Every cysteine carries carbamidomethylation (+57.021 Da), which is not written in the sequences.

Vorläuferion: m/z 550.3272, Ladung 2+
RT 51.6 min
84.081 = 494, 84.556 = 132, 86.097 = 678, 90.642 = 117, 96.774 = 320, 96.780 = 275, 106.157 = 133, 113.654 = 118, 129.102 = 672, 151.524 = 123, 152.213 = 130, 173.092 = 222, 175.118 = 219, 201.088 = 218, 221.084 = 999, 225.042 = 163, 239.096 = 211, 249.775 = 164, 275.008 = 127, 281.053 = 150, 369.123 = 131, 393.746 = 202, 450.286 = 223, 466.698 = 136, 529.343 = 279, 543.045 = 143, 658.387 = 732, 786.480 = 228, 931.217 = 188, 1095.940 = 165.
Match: AEIKEILQR, probability 99%
Elemental formula: C48H86N14O15; Monoisotopic mass: 1098.6397 Da; Mass error: +0.1 ppm; Share of listed intensity explained: 43%; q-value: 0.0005; Protein: Uncharacterized protein YneT (yneT, Q45065); Organism: Bacillus subtilis; Observed mass: 1098.640 Da; Stretches of unproven order: A1-E2, I6-Q8
Marked peaks: 84.081 (imm(K-NH3)); 86.097 (imm(L/I)); 173.092 (a2); 175.118 (y1); 201.088 (b2); 393.746 (y6++); 450.286 (y7++); 529.343 (y4); 658.387 (y5); 786.480 (y6)

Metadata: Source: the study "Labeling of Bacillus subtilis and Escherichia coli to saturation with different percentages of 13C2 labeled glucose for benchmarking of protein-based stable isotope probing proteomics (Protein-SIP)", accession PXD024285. The study covers Escherichia coli and Bacillus subtilis subsp. subtilis 6051-HGW. Protease for the digest: trypsin. Fragmentation by HCD; spectra measured on Q Exactive Plus.